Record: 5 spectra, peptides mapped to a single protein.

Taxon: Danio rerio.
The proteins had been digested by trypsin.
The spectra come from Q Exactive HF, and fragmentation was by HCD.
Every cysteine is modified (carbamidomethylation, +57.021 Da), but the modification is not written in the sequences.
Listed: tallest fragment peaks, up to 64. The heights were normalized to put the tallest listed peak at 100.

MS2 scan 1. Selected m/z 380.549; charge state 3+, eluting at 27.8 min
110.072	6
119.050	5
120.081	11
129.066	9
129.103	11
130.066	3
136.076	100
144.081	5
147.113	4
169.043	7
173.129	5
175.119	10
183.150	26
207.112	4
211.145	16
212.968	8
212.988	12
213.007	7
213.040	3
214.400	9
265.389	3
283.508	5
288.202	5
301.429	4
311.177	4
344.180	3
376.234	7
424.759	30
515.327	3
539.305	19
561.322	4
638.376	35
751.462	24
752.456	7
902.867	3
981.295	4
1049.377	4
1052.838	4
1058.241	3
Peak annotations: 175.119 (y1 +R), 288.202 (y2 +L), 539.305 (y4 +NH), 638.376 (y5 +V), 751.462 (y6 +L), 376.234 (y6(2+)), 424.759 (y7(2+) +P), 283.508 (y7(3+)), 129.066 (b2 +GA), 311.177 (y5-NH3(2+)), 183.150 (int. PL-CO), 211.145 (int. PL), 110.072 (immonium H), 136.076 (immonium Y)
Suggested sequence: GAYPLVNHLR
Probability: 0.99

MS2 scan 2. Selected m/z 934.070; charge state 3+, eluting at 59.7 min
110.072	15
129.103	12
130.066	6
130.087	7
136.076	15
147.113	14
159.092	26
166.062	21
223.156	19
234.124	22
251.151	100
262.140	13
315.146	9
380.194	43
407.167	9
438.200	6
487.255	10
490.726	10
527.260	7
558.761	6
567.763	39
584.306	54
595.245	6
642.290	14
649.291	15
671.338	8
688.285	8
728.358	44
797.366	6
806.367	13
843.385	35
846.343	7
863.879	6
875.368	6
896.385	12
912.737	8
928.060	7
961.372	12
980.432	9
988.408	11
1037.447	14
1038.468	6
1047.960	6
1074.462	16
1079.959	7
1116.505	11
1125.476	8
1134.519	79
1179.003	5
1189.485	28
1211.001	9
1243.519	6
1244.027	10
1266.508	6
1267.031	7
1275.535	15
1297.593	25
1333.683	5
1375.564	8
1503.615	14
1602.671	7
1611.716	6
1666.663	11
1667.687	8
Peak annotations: 147.113 (y1 +K), 262.140 (y2 +D), 487.255 (y4 +PQ), 584.306 (y5 +P), 671.338 (y6 +S), 728.358 (y7 +G), 843.385 (y8 +N(+0.98)), 490.726 (y9(2+) +H), 1134.519 (y11 +PG), 567.763 (y11(2+)), 1297.593 (y12 +Y), 649.291 (y12(2+)), 1611.716 (y14 +WQ), 806.367 (y14(2+)), 863.879 (y15(2+) +D), 1079.959 (y19(2+)), 1211.001 (y21(2+) +FD), 1275.535 (y22(2+) +E), 251.151 (b2 +LH), 380.194 (b3 +E), 527.260 (b4 +F), 642.290 (b5 +D), 846.343 (b7 +GM(+15.99)), 961.372 (b8 +D), 1074.462 (b9 +I), 1189.485 (b10 +D), 595.245 (b10(2+)), 1375.564 (b11 +W), 688.285 (b11(2+)), 1503.615 (b12 +Q), 129.103 (y1-H2O), 130.087 (y1-NH3), 1116.505 (y11-H2O), 558.761 (y11-H2O(2+)), 797.366 (y14-H2O(2+)), 1047.960 (y19-CH4SO(2+)), 1179.003 (y21-CH4SO(2+)), 1267.031 (y22-NH3(2+)), 223.156 (a2), 912.737 (precursor-CH4SO(3+)), 928.060 (precursor-H2O(3+)), 315.146 (int. WQ), 407.167 (int. PGHN(+0.98)), 438.200 (int. PPQD), 110.072 (immonium H), 136.076 (immonium Y), 159.092 (immonium W)
Suggested sequence: LHEFDGM(+15.99)DIDWQYPGHN(+0.98)GSPPQDK
Probability: 0.99

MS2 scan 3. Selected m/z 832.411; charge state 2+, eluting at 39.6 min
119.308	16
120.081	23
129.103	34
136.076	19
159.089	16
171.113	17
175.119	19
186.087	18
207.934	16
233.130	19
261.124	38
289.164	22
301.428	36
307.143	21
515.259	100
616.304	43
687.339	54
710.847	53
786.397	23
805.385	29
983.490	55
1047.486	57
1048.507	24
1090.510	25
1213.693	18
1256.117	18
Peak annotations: 175.119 (y1 +R), 289.164 (y2 +N), 515.259 (y4 +PE), 616.304 (y5 +T), 687.339 (y6 +A), 786.397 (y7 +V), 1047.486 (y9 +NM(+15.99)), 710.847 (y12(2+) +PYI), 1048.507 (b10), 983.490 (y9-CH4SO), 129.103 (a2), 171.113 (int. VA), 233.130 (int. PY-CO), 261.124 (int. PY), 136.076 (immonium Y)
Suggested sequence: GVSPYINM(+15.99)VATPENR
Probability: 0.99

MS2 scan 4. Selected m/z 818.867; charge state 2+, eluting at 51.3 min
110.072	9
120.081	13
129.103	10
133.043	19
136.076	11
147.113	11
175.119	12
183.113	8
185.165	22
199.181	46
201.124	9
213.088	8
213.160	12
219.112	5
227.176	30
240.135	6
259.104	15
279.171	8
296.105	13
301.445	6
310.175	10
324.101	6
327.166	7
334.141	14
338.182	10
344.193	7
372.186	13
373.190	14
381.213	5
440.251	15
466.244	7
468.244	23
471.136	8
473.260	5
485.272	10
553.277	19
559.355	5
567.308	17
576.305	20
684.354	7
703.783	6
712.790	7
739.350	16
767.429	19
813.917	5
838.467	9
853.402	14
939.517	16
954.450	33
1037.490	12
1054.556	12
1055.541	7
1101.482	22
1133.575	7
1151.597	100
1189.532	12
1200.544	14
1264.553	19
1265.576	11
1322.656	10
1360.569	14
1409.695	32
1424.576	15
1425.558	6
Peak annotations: 175.119 (y1 +R), 338.182 (y2 +Y), 466.244 (y3 +Q), 553.277 (y4 +S), 739.350 (y5 +W), 853.402 (y6 +N), 954.450 (y7 +T), 1101.482 (y8 +M(+15.99)), 1264.553 (y9 +Y), 1424.576 (y10 +C), 712.790 (y10(2+)), 213.160 (b2 +LV), 373.190 (b3 +C), 1200.544 (y9-CH4SO), 1360.569 (y10-CH4SO), 703.783 (y10-H2O(2+)), 185.165 (a2), 471.136 (int. CYM(+15.99)), 133.043 (immonium C(cam)), 136.076 (immonium Y)
Suggested sequence: LVCYM(+15.99)TNWSQYR
Probability: 0.99

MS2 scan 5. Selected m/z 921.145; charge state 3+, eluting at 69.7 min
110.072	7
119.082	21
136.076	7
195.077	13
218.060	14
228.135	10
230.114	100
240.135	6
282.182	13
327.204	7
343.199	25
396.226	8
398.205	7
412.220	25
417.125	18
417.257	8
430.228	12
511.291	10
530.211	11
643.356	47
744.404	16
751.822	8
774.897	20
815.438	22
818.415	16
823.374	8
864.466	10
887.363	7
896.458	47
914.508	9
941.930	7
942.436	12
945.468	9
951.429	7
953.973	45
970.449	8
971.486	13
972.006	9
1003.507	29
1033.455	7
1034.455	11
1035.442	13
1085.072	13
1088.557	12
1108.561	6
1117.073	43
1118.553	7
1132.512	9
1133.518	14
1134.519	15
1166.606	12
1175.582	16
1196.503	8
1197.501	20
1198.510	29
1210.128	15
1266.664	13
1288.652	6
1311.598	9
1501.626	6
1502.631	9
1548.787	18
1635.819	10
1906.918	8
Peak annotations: 417.257 (y3 +NRK), 643.356 (y5 +PE), 744.404 (y6 +T), 815.438 (y7 +A), 914.508 (y8 +V), 1175.582 (y10 +NM(+15.99)), 1548.787 (y13 +PYI), 774.897 (y13(2+)), 1635.819 (y14 +S), 818.415 (y14(2+)), 896.458 (y16(2+) +GV), 953.973 (y17(2+) +N(+0.98)), 1003.507 (y18(2+) +V), 1088.557 (y20(2+) +GL), 1117.073 (y21(2+) +G), 1166.606 (y22(2+) +V), 1210.128 (y23(2+) +S), 1266.664 (y24(2+) +L), 230.114 (b2 +TQ), 343.199 (b3 +L), 430.228 (b4 +S), 945.468 (y17-NH3(2+)), 1085.072 (y21-CH4SO(2+)), 1108.561 (y21-NH3(2+)), 412.220 (b4-H2O), 511.291 (b5-H2O), 228.135 (int. IN), 327.204 (int. VGGL), 136.076 (immonium Y)
Suggested sequence: TQLSVGGLVN(+0.98)GVSPYINM(+15.99)VATPENRK
Probability: 0.99

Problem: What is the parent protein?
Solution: chitinase (chia.1, Q7ZVF1).

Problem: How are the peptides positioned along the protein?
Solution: LVCYMTNWSQYR (24-35), TQLSVGGLVNGVSPYINMVATPENRK (93-118), GVSPYINMVATPENR (103-117), LHEFDGMDIDWQYPGHNGSPPQDK (130-153), GAYPLVNHLR (374-383).

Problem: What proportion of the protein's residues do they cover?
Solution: Covered residues: 72/455 (16%).